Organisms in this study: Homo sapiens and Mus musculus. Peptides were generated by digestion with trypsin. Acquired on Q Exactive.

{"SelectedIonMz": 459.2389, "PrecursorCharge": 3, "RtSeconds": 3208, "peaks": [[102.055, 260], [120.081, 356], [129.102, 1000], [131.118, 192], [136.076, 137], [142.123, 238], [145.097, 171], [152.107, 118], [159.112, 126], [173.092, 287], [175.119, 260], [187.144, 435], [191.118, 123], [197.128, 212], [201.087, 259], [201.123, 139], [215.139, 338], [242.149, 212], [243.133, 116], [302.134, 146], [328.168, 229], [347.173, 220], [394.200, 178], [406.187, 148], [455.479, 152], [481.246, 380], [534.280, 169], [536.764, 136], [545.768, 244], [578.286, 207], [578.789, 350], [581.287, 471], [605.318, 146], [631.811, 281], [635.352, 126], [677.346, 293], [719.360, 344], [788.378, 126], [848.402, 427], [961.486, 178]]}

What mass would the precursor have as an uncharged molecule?
1374.695 Da, where the mass equals 3 times (m/z − 1.00728).

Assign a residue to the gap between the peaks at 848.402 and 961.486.
A gap of 113.084 fits leucine or isoleucine (L/I), residue mass 113.084.

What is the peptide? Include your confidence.
LTAEIENAKCQR [0.99]

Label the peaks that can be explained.
102.055,Imm-E
145.097,int TA-CO
173.092,int TA
175.119,y1
187.144,a2
197.128,b2-H2O
201.087,int AE
215.139,b2
243.133,int EI
302.134,int TAE
406.187,y3
481.246,y8++
534.280,y4
536.764,y9-H2O++
545.768,y9++
581.287,y10++
605.318,y5
631.811,y11++
719.360,y6
848.402,y7
961.486,y8

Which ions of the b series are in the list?
b2.

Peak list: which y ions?
y1, y3, y4, y5, y6, y7, y8, y9, y10 and y11.

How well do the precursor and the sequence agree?
That is an error of +1.7 ppm, since the calculated m/z is 459.2381.